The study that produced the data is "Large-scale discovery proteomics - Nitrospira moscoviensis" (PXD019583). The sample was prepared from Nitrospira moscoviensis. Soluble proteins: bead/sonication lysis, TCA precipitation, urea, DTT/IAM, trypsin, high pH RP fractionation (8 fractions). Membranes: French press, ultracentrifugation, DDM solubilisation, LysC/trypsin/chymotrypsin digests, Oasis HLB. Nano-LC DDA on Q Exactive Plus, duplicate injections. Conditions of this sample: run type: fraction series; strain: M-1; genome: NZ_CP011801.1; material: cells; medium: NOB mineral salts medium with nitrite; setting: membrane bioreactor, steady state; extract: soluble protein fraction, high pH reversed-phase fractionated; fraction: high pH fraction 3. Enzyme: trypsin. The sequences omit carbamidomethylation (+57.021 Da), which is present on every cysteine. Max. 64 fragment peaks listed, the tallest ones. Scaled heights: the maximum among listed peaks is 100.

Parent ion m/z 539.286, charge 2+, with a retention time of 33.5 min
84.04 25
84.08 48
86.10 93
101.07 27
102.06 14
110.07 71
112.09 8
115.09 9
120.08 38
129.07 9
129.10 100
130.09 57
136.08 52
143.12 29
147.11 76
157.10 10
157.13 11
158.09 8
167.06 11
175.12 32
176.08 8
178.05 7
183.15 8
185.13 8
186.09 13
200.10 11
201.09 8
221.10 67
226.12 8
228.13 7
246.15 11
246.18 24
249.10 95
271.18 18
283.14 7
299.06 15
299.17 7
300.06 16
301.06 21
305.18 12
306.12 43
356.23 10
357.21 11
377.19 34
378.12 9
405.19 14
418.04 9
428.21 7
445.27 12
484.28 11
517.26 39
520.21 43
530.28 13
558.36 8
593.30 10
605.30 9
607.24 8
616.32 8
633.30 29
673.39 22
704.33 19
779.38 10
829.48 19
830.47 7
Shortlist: {"[-17.0265]-QHGVDLAQVK": "99%"}
Modified residues: cyclisation to pyroglutamate on the N-terminus
Calculated monoisotopic mass: 1076.5615 Da
Backbone bonds with an ion: 8 of 9
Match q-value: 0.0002
Protein match: Dihydrolipoamide acetyltransferase component of pyruvate dehydrogenase complex (NITMOv2_0058, A0A0K2G6E4)
Residues: 140-149
Order not shown by the fragments: Q1-H2
Peak identities:
147.11 → y1 +K
246.18 → y2 +V
445.27 → y4 +AQ
558.36 → y5 +L
673.39 → y6 +D
829.48 → y8 +GV
249.10 → b2 +[-17.0265]-QH
306.12 → b3 +G
405.19 → b4 +V
520.21 → b5 +D
633.30 → b6 +L
704.33 → b7 +A
129.10 → y1-H2O
130.09 → y1-NH3
356.23 → y3-H2O
357.21 → y3-NH3
84.04 → a1
221.10 → a2
377.19 → a4
605.30 → a6
530.28 → precursor-H2O(2+)
157.10 → internal-GV
157.13 → internal-LA-CO
185.13 → internal-LA
200.10 → internal-AQ
228.13 → internal-QV
299.17 → internal-AQV
428.21 → internal-DLAQ
84.08 → immonium K-NH3
86.10 → immonium L/I
101.07 → immonium Q
110.07 → immonium H